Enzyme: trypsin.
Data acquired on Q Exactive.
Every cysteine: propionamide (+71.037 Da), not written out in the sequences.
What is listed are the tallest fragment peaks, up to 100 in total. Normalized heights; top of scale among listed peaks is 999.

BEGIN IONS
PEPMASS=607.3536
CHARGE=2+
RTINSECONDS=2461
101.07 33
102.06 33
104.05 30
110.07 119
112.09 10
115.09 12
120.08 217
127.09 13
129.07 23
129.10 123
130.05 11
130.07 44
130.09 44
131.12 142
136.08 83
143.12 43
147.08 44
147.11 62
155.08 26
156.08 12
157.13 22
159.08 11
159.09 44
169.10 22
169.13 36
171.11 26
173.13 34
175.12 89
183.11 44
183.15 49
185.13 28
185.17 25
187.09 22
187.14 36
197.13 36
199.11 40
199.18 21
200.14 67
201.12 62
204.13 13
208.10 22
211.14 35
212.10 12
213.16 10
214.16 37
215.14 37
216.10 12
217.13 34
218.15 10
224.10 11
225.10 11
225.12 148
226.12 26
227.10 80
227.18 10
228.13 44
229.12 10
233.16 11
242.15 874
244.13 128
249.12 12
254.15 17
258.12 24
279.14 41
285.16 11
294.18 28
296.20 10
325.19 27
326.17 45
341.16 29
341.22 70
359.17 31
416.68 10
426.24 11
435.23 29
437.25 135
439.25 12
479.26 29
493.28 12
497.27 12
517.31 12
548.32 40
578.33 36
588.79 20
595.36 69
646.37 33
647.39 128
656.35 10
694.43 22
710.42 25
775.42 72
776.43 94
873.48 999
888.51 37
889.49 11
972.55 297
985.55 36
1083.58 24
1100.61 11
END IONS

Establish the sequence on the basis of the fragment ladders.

Neutral mass 1212.693 Da (precursor m/z 607.3536, 2+).

Series: y; read from: C-terminus; start: water plus a proton (19.018):
y2 279.14: +260.12 = a mass that would fit L/I + M(+15.99), or P + Y
y3 435.23: +156.09 = R
y4 548.32: +113.09 = L/I
y5 647.39: +99.07 = V
y6 776.43: +129.04 = E
y7 873.48: +97.05 = P
y8 972.55: +99.07 = V
y9 1100.61: +128.06 = Q
Step from the final y ion to the whole peptide (MH+): 113.09 = L/I

b ions: N-terminus first, starting mass one proton (1.007):
b2 242.15: +241.14 = a mass that would fit L/I + Q
b3 341.22: +99.07 = V

Reading, N- to C-terminus: LQVPEVLR{260.12} (unresolved stretches are given as masses). I and L are not distinguished.

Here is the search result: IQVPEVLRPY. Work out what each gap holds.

The gap of 260.12 is PY, calculated 260.116.
Calculated mass 1212.687 Da; observed 1212.693 Da.

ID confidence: near certain, 99%
Peak labels: y_2 at 279.14; y_3 at 435.23; y_4 at 548.32; y_5 at 647.39; y_6 at 776.43; y_7 at 873.48; y_7^2 at 437.25; y_8 at 972.55; y_9 at 1100.61; b_2 at 242.15; b_3 at 341.22; y_9-NH3 at 1083.58; b_2-NH3 at 225.12; a_2 at 214.16; internal VP-CO at 169.13; internal VL-CO at 185.17; internal VP at 197.13; internal PE-CO at 199.11; internal QV-CO at 200.14; internal EV-CO at 201.12; internal VL at 213.16; internal PE at 227.10; internal QV at 228.13; internal EV at 229.12; internal QVP at 325.19; internal VPE at 326.17; internal PEVL at 439.25; internal PEVLR at 595.36; imm(Q) at 101.07; imm(E) at 102.06; imm(R-NH3) at 112.09; imm(Y) at 136.08